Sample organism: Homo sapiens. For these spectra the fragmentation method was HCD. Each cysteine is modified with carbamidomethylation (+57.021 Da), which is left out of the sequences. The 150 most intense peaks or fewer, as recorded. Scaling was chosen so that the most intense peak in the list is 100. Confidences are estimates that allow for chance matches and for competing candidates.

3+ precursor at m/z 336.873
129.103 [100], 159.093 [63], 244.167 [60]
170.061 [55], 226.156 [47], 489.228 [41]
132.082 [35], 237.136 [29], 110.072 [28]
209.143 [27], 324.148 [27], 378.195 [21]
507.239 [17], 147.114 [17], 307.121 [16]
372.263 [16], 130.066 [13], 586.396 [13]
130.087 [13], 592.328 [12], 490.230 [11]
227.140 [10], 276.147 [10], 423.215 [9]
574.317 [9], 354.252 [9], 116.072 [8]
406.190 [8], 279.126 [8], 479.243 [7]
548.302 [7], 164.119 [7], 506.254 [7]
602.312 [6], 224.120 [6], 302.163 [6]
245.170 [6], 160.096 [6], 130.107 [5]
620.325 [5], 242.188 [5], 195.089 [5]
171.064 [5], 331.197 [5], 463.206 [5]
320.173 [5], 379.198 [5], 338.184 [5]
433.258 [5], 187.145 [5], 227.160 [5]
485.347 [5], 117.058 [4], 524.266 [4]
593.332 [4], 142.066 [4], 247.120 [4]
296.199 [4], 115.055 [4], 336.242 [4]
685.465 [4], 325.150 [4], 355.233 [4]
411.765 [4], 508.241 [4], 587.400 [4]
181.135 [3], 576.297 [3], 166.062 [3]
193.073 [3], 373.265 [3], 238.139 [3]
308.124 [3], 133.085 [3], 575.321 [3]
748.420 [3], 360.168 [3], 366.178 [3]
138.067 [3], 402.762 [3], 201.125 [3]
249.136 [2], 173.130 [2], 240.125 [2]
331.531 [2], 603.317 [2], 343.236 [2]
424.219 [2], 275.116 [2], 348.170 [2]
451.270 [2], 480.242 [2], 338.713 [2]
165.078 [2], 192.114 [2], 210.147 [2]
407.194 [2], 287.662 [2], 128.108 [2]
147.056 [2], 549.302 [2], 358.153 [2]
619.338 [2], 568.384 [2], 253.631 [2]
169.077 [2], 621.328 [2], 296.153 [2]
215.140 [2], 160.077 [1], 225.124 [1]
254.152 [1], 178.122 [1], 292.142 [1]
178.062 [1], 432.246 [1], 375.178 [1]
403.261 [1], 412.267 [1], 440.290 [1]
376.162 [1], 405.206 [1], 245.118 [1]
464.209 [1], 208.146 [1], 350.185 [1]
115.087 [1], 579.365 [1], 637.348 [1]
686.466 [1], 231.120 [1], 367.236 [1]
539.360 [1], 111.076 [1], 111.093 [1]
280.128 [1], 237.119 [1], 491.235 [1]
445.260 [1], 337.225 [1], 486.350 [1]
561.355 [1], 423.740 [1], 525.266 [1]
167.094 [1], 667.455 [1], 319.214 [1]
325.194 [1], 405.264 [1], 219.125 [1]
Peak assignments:
y1 147.11
y2 244.17
y3 372.26
y4 485.35
y5 586.40
y6 685.47
y6^2 343.24
y7^2 411.77
b2 324.15
b3 423.22
b4 524.27
b5 637.35
y1-H2O 129.10
y1-NH3 130.09
y2-H2O 226.16
y2-NH3 227.14
y3-H2O 354.25
y3-NH3 355.23
y3-NH3^2 178.12
y5-H2O 568.38
y6-H2O 667.46
y7-H2O^2 402.76
b3-H2O 405.21
b4-H2O 506.25
b4-H2O^2 253.63
b5-H2O 619.34
b6-NH3 748.42
a2 296.15
precursor-NH3^3 331.20
HVT-H2O internal 320.17
HVT internal 338.18
TIKP internal 440.29
HVTI internal 451.27
imm(H) 110.07
imm(W) 159.09
imm(H) 13C 111.08
y1-H2O 13C 130.11
imm(W) 13C 160.10
y2-H2O 13C 227.16
y2 13C 245.17
b2 13C 325.15
precursor-NH3^3 13C 331.53
y3 13C 373.27
y7-H2O^2 13C 403.26
y7^2 13C 412.27
b3 13C 424.22
y4 13C 486.35
b4 13C 525.27
y5 13C 587.40
y6 13C 686.47
Match: WHVTIKPK
Assignment confidence: 0.99
Molecular formula: C49H77N13O10; Intensity explained: 49%; Cleavages seen: 7 of 7; Precursor neutral mass: 1007.597 Da; Residues whose order the peaks leave open: none